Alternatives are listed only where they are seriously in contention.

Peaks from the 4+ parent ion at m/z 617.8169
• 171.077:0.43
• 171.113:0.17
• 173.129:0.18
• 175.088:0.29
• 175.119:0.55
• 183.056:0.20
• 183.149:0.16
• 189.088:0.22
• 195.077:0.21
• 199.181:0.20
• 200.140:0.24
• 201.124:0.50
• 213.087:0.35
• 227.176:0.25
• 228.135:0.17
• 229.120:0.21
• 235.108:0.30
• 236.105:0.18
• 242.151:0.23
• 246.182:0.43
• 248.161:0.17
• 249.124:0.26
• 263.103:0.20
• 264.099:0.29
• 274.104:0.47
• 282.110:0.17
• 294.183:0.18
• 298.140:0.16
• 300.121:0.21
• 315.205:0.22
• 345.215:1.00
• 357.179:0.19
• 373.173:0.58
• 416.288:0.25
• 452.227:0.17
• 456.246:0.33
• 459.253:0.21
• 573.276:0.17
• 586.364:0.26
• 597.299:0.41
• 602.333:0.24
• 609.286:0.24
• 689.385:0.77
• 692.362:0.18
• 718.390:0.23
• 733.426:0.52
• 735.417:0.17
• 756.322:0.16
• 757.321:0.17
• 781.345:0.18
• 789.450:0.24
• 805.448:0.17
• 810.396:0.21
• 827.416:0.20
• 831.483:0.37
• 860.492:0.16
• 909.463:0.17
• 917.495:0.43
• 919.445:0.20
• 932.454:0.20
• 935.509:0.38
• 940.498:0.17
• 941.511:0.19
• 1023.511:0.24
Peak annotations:
* 246.182 = y2 +VK
* 173.129 = y3^2+ +V
* 416.288 = y4 +A
* 689.385 = y7 +ASD
* 228.135 = b2 +LN
* 452.227 = b4 +HS
* 810.396 = b7 +PFN
* 909.463 = b8 +V
* 1023.511 = b9 +N
* 200.140 = a2
Call: LNHSPFNVNIEVDSNVASDAVVK
Estimated probability: 90%
Modified residues: none
Theoretical neutral mass: 2467.2343 Da
Mass error: +1.7 ppm
Observed mass: 2467.238 Da
Order not shown by the fragments: L1-N2, H3-S4, P5-N7, I10-V16, A17-D19, V22-K23

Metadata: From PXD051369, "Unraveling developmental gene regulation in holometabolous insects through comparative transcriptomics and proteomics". Sample source (organism): Bombyx mori. Sample conditions: material: whole animal; time: pupa, day 3 post-pupation; stage: pupa. The protease used was trypsin. Precursors were fragmented using HCD; instrument: Orbitrap Exploris 480.